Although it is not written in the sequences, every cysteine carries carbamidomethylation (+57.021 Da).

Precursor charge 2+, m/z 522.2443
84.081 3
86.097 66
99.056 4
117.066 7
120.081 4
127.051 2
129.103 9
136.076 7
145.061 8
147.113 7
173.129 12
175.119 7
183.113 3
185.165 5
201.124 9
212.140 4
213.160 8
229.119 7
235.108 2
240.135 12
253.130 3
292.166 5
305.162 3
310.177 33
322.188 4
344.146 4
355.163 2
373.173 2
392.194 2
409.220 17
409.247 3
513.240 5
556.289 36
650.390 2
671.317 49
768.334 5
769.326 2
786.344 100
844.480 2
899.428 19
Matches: no confident match
Precursor neutral mass: 1042.474 Da

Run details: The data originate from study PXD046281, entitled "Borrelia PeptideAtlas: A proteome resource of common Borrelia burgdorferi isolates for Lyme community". The sample was obtained from Borreliella burgdorferi. Recorded for this sample: run type: fraction series; strain: B31-5A4; extract: total proteome, high pH reversed-phase fractionation; fraction: fraction 13.